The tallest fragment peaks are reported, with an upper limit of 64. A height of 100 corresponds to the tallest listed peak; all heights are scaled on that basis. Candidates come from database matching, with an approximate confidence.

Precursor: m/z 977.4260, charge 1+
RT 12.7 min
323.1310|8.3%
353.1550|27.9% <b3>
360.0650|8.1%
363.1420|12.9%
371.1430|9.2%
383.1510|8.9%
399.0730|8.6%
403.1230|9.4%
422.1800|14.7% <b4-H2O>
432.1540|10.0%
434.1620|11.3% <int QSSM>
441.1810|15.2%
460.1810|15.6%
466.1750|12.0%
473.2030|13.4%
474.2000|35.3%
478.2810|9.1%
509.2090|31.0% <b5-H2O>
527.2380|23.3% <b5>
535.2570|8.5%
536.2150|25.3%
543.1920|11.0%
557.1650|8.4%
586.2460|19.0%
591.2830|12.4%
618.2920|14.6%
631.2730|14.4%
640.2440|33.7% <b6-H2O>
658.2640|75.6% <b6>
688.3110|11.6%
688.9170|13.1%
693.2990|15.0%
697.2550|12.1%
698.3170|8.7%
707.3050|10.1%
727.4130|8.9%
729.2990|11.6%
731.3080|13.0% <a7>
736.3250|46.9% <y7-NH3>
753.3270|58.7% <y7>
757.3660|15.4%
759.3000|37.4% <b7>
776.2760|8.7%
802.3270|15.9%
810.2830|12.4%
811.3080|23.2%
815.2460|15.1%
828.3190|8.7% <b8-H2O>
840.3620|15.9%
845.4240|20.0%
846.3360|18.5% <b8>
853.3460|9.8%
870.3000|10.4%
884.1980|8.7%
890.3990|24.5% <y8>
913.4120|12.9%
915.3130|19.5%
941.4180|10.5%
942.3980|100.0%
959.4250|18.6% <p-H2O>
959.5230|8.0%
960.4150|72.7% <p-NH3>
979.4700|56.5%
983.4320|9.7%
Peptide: SHQSSMTSL
Certainty: almost certain, 99%
Monoisotopic mass: 976.4284 Da; Cleavages seen: 7 of 8; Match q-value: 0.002; From protein: Microtubule organization protein AKNA (AKNA, Q7Z591); Neutral mass: 976.419 Da; Residues whose order the peaks leave open: none

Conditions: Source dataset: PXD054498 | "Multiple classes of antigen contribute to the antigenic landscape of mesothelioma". Source organism: Homo sapiens. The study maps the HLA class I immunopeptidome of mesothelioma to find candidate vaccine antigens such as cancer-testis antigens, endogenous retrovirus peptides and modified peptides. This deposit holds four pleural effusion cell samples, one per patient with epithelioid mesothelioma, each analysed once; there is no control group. The sample: material: pleural effusion cells; clinical group: epithelioid malignant pleural mesothelioma; extract: HLA class I peptides (W6/32 immunoprecipitation). Digestion protocol: none (no protease). What were the spectra measured on? Bruker Daltonics timsTOF series.